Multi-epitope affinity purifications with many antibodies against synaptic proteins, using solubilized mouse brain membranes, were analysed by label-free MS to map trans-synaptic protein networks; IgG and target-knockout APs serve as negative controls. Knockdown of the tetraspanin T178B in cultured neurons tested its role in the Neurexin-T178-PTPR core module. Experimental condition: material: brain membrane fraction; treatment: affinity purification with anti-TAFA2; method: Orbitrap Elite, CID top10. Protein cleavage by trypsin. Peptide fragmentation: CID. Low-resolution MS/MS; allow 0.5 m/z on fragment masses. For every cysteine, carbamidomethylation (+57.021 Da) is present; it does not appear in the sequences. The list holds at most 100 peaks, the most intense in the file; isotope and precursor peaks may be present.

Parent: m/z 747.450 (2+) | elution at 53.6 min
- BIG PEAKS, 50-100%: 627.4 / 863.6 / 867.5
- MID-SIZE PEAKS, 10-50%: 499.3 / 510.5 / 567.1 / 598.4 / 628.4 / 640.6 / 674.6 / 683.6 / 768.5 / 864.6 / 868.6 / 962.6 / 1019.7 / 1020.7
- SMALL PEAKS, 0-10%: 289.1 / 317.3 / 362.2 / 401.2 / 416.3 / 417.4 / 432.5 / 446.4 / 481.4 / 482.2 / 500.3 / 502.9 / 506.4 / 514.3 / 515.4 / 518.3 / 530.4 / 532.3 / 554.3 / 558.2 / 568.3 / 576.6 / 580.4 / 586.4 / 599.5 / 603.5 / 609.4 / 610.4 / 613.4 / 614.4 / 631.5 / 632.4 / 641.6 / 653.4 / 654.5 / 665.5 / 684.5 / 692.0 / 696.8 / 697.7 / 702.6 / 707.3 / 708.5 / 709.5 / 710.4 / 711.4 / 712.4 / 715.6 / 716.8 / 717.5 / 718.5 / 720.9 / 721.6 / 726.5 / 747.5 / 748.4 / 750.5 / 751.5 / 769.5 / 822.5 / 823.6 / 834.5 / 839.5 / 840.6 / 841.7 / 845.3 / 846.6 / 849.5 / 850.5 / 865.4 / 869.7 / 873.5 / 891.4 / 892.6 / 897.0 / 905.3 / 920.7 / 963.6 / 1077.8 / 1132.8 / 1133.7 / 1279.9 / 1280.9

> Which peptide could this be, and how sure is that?
TLFIGVHVPLGGRK, probability 99%

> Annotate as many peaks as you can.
[(362.2, "b(3)"), (417.4, "y(4)"), (510.5, "y(10)++"), (514.3, "b(5)-H2O"), (515.4, "b(5)-H2O M+1"), (530.4, "y(5)"), (532.3, "b(5)"), (567.1, "y(11)++"), (603.5, "a(6)"), (609.4, "y(6)-H2O"), (610.4, "y(6)-NH3"), (613.4, "b(6)-H2O"), (614.4, "b(6)-H2O M+1"), (627.4, "y(6)"), (628.4, "y(6) M+1"), (631.5, "b(6)"), (632.4, "b(6) M+1"), (640.6, "y(12)++"), (674.6, "b(13)++"), (726.5, "y(7)"), (750.5, "b(7)-H2O"), (751.5, "b(7)-H2O M+1"), (768.5, "b(7)"), (769.5, "b(7) M+1"), (839.5, "a(8)"), (849.5, "b(8)-H2O"), (850.5, "b(8)-H2O M+1"), (863.6, "y(8)"), (864.6, "y(8) M+1"), (867.5, "b(8)"), (868.6, "b(8) M+1"), (962.6, "y(9)"), (963.6, "y(9) M+1"), (1019.7, "y(10)"), (1020.7, "y(10) M+1"), (1077.8, "b(10)"), (1132.8, "y(11)"), (1133.7, "y(11) M+1"), (1279.9, "y(12)"), (1280.9, "y(12) M+1")]

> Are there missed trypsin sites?
Number missed: 1, directly after R13.

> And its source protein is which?
Sodium-driven chloride bicarbonate exchanger (Slc4a10, Q5DTL9, Mus musculus), residues 47 to 60; it is shared, with other genes numbering 1.

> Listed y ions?
y4, y5, y6, y7, y8, y9, y10, y11 and y12.